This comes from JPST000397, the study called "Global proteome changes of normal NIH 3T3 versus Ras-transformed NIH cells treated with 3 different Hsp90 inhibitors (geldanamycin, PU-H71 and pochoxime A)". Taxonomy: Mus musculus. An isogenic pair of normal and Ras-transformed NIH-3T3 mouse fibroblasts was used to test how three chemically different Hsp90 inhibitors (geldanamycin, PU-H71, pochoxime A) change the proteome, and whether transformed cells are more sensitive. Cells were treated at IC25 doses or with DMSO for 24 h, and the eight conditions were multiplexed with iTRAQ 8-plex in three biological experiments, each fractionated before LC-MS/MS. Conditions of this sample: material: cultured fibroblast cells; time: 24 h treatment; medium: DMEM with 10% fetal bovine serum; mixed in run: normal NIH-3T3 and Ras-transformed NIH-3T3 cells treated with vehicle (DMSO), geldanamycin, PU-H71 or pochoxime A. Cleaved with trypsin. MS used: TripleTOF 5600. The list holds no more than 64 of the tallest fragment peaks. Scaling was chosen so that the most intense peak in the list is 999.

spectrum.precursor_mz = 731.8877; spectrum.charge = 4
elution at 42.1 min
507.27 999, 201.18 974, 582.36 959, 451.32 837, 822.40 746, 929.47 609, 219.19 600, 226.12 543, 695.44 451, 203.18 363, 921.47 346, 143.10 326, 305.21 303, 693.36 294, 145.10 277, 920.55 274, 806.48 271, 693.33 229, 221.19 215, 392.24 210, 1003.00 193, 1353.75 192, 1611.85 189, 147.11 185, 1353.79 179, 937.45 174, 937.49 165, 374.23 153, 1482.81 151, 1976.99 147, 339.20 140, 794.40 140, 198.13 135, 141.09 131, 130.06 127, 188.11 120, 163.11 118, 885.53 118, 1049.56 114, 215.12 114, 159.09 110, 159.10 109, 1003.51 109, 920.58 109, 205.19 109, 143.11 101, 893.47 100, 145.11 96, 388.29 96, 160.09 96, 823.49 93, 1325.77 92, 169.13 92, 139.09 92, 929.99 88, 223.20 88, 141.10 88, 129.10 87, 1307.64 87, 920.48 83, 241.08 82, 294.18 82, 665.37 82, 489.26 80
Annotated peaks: y1 +K(+304.21) at 451.32, y2 +M at 582.36, y3 +L at 695.44, y4 +Q at 823.49, y5 +P at 920.55, b1 +(+304.21)-S at 392.24, b2 +D at 507.27, b3 +W at 693.36, b4 +E at 822.40, b5 +V at 921.47, b6 +K(+304.21) at 1353.75, b7 +E at 1482.81, b8 +E at 1611.85, b10(2+) +MD at 929.47, b11(2+) +F at 1003.00, y4-NH3 at 806.48, b2-H2O at 489.26, a3 at 665.37, a4 at 794.40, a5 at 893.47, a6 at 1325.77, internal PQ-CO at 198.13, internal PQ at 226.12, internal PQL at 339.20, imm. W at 159.09, intact tag at 305.21
Peptide matches:
  (+304.21)-SDWEVK(+304.21)EEMDFPQLMK(+304.21) | 99%
PTMs: an iTRAQ 8-plex tag on the N-terminus, an iTRAQ 8-plex tag on K6 and an iTRAQ 8-plex tag on K16
Matched intensity: 57%
Species: Mus musculus